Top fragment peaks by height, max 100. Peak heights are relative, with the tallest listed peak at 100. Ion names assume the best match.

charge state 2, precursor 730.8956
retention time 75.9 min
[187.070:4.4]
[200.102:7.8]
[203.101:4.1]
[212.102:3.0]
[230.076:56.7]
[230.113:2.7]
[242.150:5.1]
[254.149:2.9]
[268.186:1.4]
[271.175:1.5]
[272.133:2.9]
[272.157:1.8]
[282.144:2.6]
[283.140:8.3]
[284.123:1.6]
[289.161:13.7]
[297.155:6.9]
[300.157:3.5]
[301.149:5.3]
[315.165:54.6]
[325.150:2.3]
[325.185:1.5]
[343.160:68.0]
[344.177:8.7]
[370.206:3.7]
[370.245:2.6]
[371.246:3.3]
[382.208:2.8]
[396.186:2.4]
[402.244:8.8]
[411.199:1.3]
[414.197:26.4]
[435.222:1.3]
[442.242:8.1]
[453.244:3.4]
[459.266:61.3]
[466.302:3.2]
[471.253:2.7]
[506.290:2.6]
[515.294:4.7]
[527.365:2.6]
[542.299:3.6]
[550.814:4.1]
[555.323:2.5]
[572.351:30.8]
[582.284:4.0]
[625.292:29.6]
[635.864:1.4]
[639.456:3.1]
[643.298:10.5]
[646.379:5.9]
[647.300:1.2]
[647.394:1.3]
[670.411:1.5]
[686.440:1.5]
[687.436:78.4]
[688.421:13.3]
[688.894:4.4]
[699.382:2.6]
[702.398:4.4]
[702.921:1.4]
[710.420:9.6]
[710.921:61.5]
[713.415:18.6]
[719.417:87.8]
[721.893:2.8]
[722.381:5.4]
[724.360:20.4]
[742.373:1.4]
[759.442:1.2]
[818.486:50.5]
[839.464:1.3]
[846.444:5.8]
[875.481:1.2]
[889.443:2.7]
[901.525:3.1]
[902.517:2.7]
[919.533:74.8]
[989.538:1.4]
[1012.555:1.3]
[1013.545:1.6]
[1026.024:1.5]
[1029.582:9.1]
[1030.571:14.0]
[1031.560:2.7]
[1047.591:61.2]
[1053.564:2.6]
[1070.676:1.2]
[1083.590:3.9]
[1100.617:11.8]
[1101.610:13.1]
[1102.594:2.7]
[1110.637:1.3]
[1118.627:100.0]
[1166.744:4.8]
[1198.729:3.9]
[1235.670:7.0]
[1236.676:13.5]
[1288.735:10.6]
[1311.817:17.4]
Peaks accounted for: int AQ = 200.102 | int QT-18 = 212.102 | b2 = 230.076 | int QT = 230.113 | int GIA = 242.150 | y2-17 = 272.133 | int AQT-18 = 283.140 | y2 = 289.161 | int AQT = 301.149 | a3 = 315.165 | b3-18 = 325.150 | b3 = 343.160 | int GIAQ = 370.206 | b4-18 = 396.186 | y3 = 402.244 | b4 = 414.197 | y4-17 = 442.242 | y4 = 459.266 | y9-18(2+) = 515.294 | y10-18(2+) = 550.814 | y5-17 = 555.323 | y5 = 572.351 | b6-18 = 625.292 | y12-18(2+) = 635.864 | b6 = 643.298 | y6 = 719.417 | precursor-18(2+) = 721.893 | precursor-17(2+) = 722.381 | b7-18 = 724.360 | b7 = 742.373 | y7 = 818.486 | b8 = 889.443 | y8-18 = 901.525 | y8 = 919.533 | y9-18 = 1029.582 | y9-17 = 1030.571 | y9 = 1047.591 | y10-18 = 1100.617 | y10-17 = 1101.610 | y10 = 1118.627 | y12 = 1288.735
Best match: (+43.01)-EGIAQTVFLGLNR, probability 99%
Mods: carbamylation on the N-terminus
Chemical formula: C64H105N19O20
Theoretical neutral mass: 1459.7783 Da
Precursor mass error: -1.1 ppm
Matched intensity: 71%
Bonds covered: 11 of 12
Species: Homo sapiens
Order not shown by the fragments: N12-R13

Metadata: The sample was taken from Homo sapiens. The sample: strain: BT-474; material: cultured breast cancer cells; extract: full proteome, hydrophilic strong anion exchange fractionation; fraction: 5. Proteolysis: trypsin. Fragmentation by HCD.